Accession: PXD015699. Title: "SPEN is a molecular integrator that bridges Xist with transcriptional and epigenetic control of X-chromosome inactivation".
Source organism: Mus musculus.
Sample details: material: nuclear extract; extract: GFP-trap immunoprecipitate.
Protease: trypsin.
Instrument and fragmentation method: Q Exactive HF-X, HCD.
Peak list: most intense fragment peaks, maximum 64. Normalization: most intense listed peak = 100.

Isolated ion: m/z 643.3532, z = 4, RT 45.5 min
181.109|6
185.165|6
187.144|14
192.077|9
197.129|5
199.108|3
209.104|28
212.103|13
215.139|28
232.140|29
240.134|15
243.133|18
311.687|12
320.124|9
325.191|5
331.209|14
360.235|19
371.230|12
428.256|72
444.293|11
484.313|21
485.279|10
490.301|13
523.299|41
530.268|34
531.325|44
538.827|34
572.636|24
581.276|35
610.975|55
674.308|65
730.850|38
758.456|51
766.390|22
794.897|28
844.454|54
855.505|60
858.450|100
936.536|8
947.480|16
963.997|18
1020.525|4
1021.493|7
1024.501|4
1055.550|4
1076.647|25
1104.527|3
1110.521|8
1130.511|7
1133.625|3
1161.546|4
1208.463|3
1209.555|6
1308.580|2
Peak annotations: 212.10 int. PGG, 232.14 y2, 331.21 y3, 371.23 int. GLSL, 428.26 y9(2+), 444.29 y4, 531.33 y5, 572.64 b17(3+), 758.46 y8, 766.39 b15(2+), 855.51 y9, 858.45 b17(2+), 936.54 y19-H2O(2+), 964.00 b20(2+), 1055.55 b22-NH3(2+)
Putative peptide: SAGHGRDSDKRPPLGLAPGGLSLVGR - 90%
Chemical formula: C109H184N38O34 | Calculated mass: 2569.3837 Da | Mass error: -0.0 ppm | From protein: Protein Wiz (Wiz, O88286) | Protein positions: 1501-1526 | Organism: Mus musculus | Stretches of unproven order: S1-G15, L16-A17, G25-R26